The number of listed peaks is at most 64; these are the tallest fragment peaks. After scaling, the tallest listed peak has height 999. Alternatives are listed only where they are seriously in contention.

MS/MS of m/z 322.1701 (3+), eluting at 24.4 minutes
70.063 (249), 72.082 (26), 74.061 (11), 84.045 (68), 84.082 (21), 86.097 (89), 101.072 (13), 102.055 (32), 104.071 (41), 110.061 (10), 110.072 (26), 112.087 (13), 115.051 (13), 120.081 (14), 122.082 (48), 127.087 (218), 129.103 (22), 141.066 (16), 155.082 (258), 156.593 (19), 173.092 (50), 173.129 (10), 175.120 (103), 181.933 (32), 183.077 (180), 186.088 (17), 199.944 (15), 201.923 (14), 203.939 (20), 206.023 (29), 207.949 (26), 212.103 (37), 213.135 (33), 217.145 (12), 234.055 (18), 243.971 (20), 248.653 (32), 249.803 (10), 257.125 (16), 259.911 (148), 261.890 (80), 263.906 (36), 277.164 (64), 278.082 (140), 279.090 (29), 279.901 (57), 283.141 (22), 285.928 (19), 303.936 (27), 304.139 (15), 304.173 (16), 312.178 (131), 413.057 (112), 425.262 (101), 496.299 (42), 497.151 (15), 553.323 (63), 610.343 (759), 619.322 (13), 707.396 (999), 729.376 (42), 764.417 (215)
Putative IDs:
  EAGPGGALHR	0.99
Modified residues: none
Monoisotopic mass: 963.4886 Da
Error: -0.2 ppm
Explained intensity: 71%
Bond coverage: 8 of 9
Source protein: Zinc finger protein 219 (ZNF219, Q9P2Y4)
Taxon: Homo sapiens
Measured neutral mass: 963.488 Da
Stretches of unproven order: E1-A2
Fragment ions:
707.40 y7
610.34 y6
155.08 int GP
127.09 int GP-CO
764.42 y8
183.08 b2-H2O
312.18 y2
175.12 y1
425.26 y3
86.10 Imm-L/I
84.05 Imm-E-H2O
277.16 y5 2+
553.32 y5
173.09 a2
496.30 y4
212.10 int GPG
213.14 y3 2+
102.06 a1
248.65 y4 2+
110.07 Imm-H
283.14 int AGPG
156.59 y2 2+
186.09 int GGA
112.09 Imm-R-NH3
115.05 int GG

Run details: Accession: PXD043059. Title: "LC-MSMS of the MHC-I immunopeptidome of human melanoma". Organism of origin: Homo sapiens. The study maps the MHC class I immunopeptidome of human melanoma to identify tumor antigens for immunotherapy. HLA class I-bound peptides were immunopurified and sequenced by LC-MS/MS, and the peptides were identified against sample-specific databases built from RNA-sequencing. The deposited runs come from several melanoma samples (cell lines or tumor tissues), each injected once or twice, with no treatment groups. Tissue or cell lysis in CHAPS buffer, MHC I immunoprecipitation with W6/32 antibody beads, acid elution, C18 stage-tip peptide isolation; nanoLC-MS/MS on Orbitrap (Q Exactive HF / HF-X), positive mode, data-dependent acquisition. Recorded for this sample: extract: MHC class I immunoprecipitated peptides. The peptides were measured without protease digestion.